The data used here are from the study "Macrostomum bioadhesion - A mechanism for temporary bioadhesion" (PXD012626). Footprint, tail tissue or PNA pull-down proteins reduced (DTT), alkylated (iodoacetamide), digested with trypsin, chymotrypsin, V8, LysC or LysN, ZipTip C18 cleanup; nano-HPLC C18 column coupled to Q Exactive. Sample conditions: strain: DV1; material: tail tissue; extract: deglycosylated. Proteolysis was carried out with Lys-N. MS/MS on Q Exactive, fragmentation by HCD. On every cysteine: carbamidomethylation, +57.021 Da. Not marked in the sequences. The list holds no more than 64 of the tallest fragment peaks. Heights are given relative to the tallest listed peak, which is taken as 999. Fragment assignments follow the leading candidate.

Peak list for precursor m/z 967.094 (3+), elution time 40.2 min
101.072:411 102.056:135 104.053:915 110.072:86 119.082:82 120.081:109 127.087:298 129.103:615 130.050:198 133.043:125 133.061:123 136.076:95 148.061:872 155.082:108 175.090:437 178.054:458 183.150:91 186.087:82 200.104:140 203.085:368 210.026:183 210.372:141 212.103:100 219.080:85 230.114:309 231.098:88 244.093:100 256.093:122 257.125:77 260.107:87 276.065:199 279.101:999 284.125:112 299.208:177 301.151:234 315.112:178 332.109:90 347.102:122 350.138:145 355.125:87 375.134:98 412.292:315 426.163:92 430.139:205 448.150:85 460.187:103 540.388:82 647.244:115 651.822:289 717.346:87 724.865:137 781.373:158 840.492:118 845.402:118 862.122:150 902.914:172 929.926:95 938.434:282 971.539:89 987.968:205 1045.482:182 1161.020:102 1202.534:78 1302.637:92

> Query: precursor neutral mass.
A neutral mass of 2898.260 Da follows from (m/z − 1.00728) × 3.

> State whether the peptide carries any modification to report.
No, none.

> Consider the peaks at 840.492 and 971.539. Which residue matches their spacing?
The gap amounts to 131.047; the matching residue is methionine (M) at residue mass 131.040.

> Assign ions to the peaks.
y1 at 148.06, y2 at 279.10, y3 at 350.14, b3 at 299.21, b4 at 412.29, b5 at 540.39, b8 at 840.49, b9 at 971.54, b12 at 1302.64, b12^2 at 651.82, b13^2 at 717.35, b14^2 at 781.37, b15^2 at 845.40, b16^2 at 902.91, b17^2 at 938.43, b18^2 at 987.97, b19^2 at 1045.48, b21^2 at 1161.02, y1-H2O at 130.05, y4-H2O at 460.19, b17-NH3^2 at 929.93, b22-H2O^2 at 1202.53, internal AM-CO at 175.09, internal NA at 186.09, internal QA at 200.10, internal AM at 203.09, internal TQ-H2O at 212.10, internal MS at 219.08, internal TQ at 230.11, internal QD at 244.09, internal QQ at 257.13, internal MQ at 260.11, internal DC at 276.07, internal ATQ at 301.15, internal SED at 332.11, internal DCA at 347.10, internal DMQ at 375.13, internal DCAT at 448.15, imm. Q at 101.07, imm. E at 102.06, imm. M at 104.05, imm. C(cam) at 133.04

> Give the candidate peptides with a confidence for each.
KAVIKNADMSEDMQQDAVDCATQAME
Confidence in the match: firm

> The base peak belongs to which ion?
The ion y2 gives the peak at m/z 279.101; it corresponds to the last 2 residues (ME), charge 1+.

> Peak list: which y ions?
y1, y2 and y3.

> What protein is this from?
BHLH domain-containing protein (A0A1I8IL16), residues 673 to 698 (not unique: other genes encoding it, 2).